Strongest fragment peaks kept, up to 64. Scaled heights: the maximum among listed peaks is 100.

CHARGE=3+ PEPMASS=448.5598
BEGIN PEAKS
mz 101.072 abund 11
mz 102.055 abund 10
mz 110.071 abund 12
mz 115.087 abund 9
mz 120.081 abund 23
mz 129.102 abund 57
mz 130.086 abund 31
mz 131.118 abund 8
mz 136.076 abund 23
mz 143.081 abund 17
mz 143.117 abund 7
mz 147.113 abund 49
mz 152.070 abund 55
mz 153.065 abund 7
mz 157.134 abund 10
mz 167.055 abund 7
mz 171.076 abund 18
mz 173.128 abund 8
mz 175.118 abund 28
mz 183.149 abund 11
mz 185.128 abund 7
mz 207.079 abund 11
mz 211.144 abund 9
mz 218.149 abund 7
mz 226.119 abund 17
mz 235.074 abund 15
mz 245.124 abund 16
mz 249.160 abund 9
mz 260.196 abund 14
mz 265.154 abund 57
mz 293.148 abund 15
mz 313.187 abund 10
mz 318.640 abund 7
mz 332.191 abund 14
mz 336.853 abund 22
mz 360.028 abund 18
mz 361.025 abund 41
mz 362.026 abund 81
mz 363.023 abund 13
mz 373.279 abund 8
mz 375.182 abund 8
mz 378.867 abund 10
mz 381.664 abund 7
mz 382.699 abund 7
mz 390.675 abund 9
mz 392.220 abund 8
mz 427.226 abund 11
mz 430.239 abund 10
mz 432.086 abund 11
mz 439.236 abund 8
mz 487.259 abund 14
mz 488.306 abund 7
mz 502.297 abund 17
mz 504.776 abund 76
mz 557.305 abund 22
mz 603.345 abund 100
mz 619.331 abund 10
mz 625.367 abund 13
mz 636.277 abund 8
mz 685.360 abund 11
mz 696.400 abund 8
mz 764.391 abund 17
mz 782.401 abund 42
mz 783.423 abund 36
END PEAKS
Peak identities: 147.113: y1+ +K, 260.196: y2+ +L, 373.279: y3+ +I, 488.306: y4+ +D, 625.367: y5+ +H, 313.187: y5++, 696.400: y6+ +A, 783.423: y7+ +S, 392.220: y7++, 504.776: y9++ +PQ, 336.853: y9+++, 235.074: b2+ +M[Oxidation]S, 129.102: y1-H2O+, 130.086: y1-NH3+, 171.076: b2-CH4SO+, 207.079: a2+, 427.226: precursor-CH4SO+++, 101.072: imm(Q), 110.071: imm(H)
Proposed peptides:
1) M[Oxidation]STPQSAHDILK | confident
Modified residues: oxidation on M1
Monoisotopic mass: 1342.6551 Da
Precursor mass error: +1.8 ppm
Intensity explained: 33%
Backbone bonds with an ion: 9 of 11
Protein: EF-hand domain-containing protein (AXG93_1847s1380, A0A176VIC0)
Organism: Marchantia polymorpha
Measured neutral mass: 1342.658 Da
Residues whose order the peaks leave open: M1-S2, P4-Q5

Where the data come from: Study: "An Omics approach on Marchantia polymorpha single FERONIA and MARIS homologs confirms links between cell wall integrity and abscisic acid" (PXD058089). Sample from Marchantia polymorpha. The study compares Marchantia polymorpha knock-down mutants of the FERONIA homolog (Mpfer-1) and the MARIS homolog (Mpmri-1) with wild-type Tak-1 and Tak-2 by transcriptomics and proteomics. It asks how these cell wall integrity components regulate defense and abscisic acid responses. The sample: run type: fraction series; material: thallus with rhizoids; pooled conditions: Tak-1, Tak-2, Mpfer-1, Mpmri-1; extract: strong cation exchange fractionation; fraction: SCX fraction 7. Enzymatic digestion was performed using trypsin. These are HCD spectra acquired on Q Exactive Plus.